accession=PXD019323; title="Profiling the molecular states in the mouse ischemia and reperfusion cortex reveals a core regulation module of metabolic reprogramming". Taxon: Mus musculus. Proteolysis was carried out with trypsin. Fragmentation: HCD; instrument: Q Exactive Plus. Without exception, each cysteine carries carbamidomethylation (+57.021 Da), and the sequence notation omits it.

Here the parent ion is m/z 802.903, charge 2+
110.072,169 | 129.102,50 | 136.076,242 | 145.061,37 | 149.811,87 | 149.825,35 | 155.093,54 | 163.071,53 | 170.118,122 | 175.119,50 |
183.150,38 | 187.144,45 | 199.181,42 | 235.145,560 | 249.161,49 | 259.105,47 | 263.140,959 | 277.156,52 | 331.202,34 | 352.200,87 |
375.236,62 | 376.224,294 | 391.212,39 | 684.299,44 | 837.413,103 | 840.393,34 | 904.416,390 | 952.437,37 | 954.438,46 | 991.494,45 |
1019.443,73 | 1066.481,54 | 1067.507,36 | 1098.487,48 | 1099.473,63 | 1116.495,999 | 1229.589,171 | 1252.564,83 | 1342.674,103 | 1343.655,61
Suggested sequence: VYLLPDGREEGVGGSG
Est. probability: 90%
Modifications: none; Chemical formula: C69H109N19O25; Calculated mass: 1603.7842 Da; Share of listed intensity explained: 75%; Protein match: Myotubularin-related protein 5 (Sbf1, Q6ZPE2); Taxon: Mus musculus; Precursor neutral mass: 1603.791 Da; Order taken from the database: V1-Y2, G7-G14, S15-G16
Labelled peaks: 1116.50 -> y12+; 263.14 -> b2+; 235.15 -> a2+; 904.42 -> y10+; 376.22 -> b3+; 136.08 -> Y immonium; 1229.59 -> y13+; 1342.67 -> y14+; 1019.44 -> y11+; 1099.47 -> y12-NH3+; 163.07 -> y2+; 277.16 -> YL internal; 249.16 -> YL-CO internal; 1098.49 -> y12-H2O+; 259.11 -> y4-H2O+; 684.30 -> PDGREE internal; 145.06 -> y2-H2O+